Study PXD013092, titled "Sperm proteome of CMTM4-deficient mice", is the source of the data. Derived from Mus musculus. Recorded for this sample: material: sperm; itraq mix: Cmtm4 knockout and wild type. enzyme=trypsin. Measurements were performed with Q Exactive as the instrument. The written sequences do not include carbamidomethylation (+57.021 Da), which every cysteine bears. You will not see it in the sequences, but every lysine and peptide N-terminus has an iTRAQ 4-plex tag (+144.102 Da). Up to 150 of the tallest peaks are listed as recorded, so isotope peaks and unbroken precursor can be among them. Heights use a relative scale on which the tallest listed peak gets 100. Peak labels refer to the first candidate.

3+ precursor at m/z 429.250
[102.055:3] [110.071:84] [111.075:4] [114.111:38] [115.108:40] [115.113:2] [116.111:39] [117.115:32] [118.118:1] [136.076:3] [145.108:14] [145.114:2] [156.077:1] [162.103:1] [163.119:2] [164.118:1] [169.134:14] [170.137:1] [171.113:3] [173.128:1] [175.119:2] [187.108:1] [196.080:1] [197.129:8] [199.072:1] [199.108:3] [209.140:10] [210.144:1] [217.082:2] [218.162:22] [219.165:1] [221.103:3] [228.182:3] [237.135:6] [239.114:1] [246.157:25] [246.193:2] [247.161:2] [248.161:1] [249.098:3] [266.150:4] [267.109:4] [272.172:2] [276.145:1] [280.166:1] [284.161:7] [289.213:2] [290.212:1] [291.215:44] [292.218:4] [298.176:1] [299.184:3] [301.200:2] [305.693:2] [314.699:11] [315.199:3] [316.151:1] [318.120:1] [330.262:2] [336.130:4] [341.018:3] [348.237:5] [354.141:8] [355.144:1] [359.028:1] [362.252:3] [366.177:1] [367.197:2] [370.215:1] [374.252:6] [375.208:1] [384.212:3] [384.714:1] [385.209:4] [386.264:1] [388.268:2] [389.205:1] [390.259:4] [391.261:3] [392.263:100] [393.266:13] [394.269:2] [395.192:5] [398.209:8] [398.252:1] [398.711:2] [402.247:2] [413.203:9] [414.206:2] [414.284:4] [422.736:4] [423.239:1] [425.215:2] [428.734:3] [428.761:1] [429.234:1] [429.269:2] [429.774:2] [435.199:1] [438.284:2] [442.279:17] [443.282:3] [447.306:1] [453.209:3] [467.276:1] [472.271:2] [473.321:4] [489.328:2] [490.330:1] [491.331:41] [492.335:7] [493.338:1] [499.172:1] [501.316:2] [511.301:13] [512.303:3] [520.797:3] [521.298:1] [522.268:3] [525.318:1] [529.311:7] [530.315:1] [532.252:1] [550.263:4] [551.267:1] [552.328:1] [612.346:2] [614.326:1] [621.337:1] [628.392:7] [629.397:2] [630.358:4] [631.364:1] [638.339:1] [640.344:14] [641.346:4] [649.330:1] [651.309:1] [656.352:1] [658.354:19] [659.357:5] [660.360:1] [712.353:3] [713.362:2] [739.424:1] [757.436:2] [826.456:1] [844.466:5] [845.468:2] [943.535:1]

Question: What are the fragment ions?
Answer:
102.055 → Imm-E
110.071 → Imm-H
111.075 → Imm-H iso1
114.111 → reporter ion
115.108 → reporter ion
115.113 → reporter ion
116.111 → reporter ion
117.115 → reporter ion
118.118 → reporter ion iso1
145.108 → whole tag
169.134 → internal PV-CO
170.137 → internal PV-CO iso1
187.108 → internal VS
197.129 → internal PV
199.072 → internal SE-H2O
209.140 → internal HV-CO
210.144 → internal HV-CO iso1
217.082 → internal SE
218.162 → a1
219.165 → a1 iso1
237.135 → internal HV
239.114 → internal EH-CO
246.157 → b1
247.161 → b1 iso1
249.098 → internal EH-H2O
266.150 → internal PVS-H2O
267.109 → internal EH
284.161 → internal PVS
291.215 → y1
292.218 → y1 iso1
305.693 → y4-H2O^2
314.699 → y4^2
315.199 → y4^2 iso1
316.151 → internal VSE
336.130 → internal SEH-H2O
354.141 → internal SEH
355.144 → internal SEH iso1
366.177 → internal EHV
370.215 → y5-H2O^2
374.252 → y2-H2O
389.205 → b6-H2O^2
392.263 → y2
393.266 → y2 iso1
394.269 → y2 iso2
398.209 → b6^2
398.711 → b6^2 iso1
413.203 → internal PVSE
414.206 → internal PVSE iso1
414.284 → a3
422.736 → y6^2
423.239 → y6^2 iso1
442.279 → b3
443.282 → b3 iso1
453.209 → internal VSEH
472.271 → y7^2
473.321 → y3-H2O
491.331 → y3
492.335 → y3 iso1
493.338 → y3 iso2
501.316 → a4
511.301 → b4-H2O
512.303 → b4-H2O iso1
520.797 → y8^2
521.298 → y8^2 iso1
529.311 → b4
530.315 → b4 iso1
550.263 → internal PVSEH
551.267 → internal PVSEH iso1
628.392 → y4
629.397 → y4 iso1
630.358 → a5
631.364 → a5 iso1
640.344 → b5-H2O
641.346 → b5-H2O iso1
649.330 → internal PVSEHV
658.354 → b5
659.357 → b5 iso1
660.360 → b5 iso2
739.424 → y5-H2O
757.436 → y5
826.456 → y6-H2O
844.466 → y6
845.468 → y6 iso1
943.535 → y7

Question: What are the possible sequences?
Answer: TPVSEHVTK
Probability: 0.99
Other candidates: none close

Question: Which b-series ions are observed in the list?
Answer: b1, b3, b4, b5 and b6.

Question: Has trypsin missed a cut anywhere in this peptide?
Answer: Zero.

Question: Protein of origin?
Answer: Albumin (Alb, P07724), residues 491 to 499.

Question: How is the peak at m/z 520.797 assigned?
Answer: The peak at m/z 520.797 comes from y8^2, that is, the last 8 residues (PVSEHVTK), charge 2+.